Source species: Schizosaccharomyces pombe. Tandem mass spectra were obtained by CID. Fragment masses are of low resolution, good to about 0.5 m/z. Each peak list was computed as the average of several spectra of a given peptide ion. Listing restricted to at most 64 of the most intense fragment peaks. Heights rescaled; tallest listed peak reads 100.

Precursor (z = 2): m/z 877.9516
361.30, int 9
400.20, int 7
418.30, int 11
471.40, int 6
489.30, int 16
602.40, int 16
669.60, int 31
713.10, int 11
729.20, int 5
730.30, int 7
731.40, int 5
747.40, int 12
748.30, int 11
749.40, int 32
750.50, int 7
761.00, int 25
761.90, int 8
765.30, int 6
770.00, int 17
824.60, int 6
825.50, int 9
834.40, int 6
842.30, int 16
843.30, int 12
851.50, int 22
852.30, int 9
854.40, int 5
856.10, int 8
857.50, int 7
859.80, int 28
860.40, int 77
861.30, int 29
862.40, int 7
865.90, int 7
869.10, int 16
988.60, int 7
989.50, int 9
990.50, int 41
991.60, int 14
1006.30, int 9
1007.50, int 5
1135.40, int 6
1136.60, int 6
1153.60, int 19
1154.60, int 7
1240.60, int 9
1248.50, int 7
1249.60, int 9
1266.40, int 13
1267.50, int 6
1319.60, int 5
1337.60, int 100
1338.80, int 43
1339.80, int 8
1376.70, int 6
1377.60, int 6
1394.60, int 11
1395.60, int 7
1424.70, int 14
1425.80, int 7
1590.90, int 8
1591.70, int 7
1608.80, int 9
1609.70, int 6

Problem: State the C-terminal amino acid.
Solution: Lysine (K)

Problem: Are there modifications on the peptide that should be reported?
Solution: The answer is no.

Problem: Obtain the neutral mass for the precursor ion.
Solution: The m/z less the proton mass (1.00728), all multiplied by 2, is 1753.889 Da.

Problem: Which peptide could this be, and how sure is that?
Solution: SENSPSYLQFLQTLK
ID confidence: confident, 99%

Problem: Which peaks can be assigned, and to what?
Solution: 361.30 = y3, 400.20 = b4-18, 418.30 = b4, 471.40 = y4-18, 489.30 = y4, 602.40 = y5, 669.60 = y11^2, 713.10 = y12^2, 747.40 = b7-18, 749.40 = y6, 750.50 = y6 13C, 761.00 = y13-18^2, 765.30 = b7, 770.00 = y13^2, 825.50 = y14-18^2, 834.40 = y14^2, 860.40 = b8-18 or y7-17, 869.10 = prec-18^2, 989.50 = b9-17, 990.50 = y8, 991.60 = y8 13C, 1006.30 = b9, 1153.60 = y9 or b10, 1240.60 = y10, 1248.50 = b11-18, 1249.60 = b11-17, 1266.40 = b11, 1267.50 = b11 13C, 1319.60 = y11-18, 1337.60 = y11, 1376.70 = b12-18, 1377.60 = b12-17, 1394.60 = b12, 1395.60 = b12 13C, 1424.70 = y12, 1425.80 = y12 13C, 1590.90 = b14-18, 1608.80 = b14, 1609.70 = b14 13C

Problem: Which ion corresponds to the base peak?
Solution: At m/z 1337.60 the ion is y11, which denotes the last 11 residues (PSYLQFLQTLK), charge 1+.

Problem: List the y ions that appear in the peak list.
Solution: y3, y4, y5, y6, y8, y10, y11, y12, y13 and y14.